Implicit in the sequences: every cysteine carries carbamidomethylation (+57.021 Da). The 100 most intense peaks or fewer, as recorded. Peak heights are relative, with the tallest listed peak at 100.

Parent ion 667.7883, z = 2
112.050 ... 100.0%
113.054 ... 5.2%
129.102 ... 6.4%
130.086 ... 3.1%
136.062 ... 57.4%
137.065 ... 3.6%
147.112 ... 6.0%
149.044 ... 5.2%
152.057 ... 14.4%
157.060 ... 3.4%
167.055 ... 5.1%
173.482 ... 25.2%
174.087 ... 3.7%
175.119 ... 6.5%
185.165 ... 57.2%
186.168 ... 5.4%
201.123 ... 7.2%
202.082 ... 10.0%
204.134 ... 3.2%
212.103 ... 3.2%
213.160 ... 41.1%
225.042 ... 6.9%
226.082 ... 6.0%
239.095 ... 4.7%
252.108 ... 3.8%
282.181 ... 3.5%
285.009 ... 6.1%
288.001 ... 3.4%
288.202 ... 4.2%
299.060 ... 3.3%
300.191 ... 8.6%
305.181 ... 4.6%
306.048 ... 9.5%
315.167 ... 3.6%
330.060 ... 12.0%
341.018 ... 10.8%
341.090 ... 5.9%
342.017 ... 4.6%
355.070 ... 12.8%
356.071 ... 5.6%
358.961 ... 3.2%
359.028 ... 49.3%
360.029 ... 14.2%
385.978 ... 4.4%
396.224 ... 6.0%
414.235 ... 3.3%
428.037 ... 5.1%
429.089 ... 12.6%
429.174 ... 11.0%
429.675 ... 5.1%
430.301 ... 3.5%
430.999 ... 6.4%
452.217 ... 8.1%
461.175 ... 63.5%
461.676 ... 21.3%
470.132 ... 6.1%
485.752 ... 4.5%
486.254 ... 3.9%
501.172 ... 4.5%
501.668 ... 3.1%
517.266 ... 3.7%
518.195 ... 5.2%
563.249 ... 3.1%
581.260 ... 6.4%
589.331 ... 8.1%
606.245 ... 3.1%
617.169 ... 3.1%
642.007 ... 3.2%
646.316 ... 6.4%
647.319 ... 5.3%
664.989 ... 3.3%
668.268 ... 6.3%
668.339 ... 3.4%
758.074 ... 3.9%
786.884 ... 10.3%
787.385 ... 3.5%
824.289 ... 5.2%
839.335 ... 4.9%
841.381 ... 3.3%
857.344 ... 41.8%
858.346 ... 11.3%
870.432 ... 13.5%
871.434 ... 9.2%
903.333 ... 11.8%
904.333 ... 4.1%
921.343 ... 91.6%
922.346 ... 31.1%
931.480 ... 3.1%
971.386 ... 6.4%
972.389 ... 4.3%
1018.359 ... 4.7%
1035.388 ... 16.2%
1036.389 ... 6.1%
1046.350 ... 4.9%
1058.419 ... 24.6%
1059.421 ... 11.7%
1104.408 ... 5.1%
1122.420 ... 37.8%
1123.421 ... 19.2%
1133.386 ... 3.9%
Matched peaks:
147.112 y1 +K
204.134 y2 +G
305.181 y3 +T
452.217 y4 +M(+15.99)
581.260 y5 +E
824.289 y6 +Y(+79.97)
921.343 y7 +P
461.175 y7 2+
1035.388 y8 +N
518.195 y8 2+
1122.420 y9 +S
213.160 b2 +VL
300.191 b3 +S
414.235 b4 +N
129.102 y1-H2O
130.086 y1-NH3
563.249 y5-H2O
857.344 y7-CH4SO
903.333 y7-H2O
429.174 y7-CH4SO 2+
971.386 y8-CH4SO
1018.359 y8-NH3
1058.419 y9-CH4SO
1104.408 y9-H2O
282.181 b3-H2O
396.224 b4-H2O
185.165 a2
315.167 internal-LSN
470.132 internal-PY(+79.97)E
617.169 internal-PY(+79.97)EM(+15.99)
186.168 a2 M+1
429.675 y7-CH4SO 2+ M+1
461.676 y7 2+ M+1
858.346 y7-CH4SO M+1
904.333 y7-H2O M+1
922.346 y7 M+1
972.389 y8-CH4SO M+1
1036.389 y8 M+1
1059.421 y9-CH4SO M+1
1123.421 y9 M+1
Putative peptide: VLSNPY(+79.97)EM(+15.99)TGK
Confidence: secure
Next best: -
Modified residues: phosphorylation on Y6 and oxidation on M8 | Molecular formula: C54H88N13O22PS | Calculated mass: 1333.5625 Da | Share of listed intensity explained: 52% | Bond coverage: 9 of 10 | Taxon: Alicyclobacillus acidoterrestris

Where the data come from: Taxonomy: Alicyclobacillus acidoterrestris. Proteolysis was carried out with trypsin. These are HCD spectra acquired on Q Exactive HF.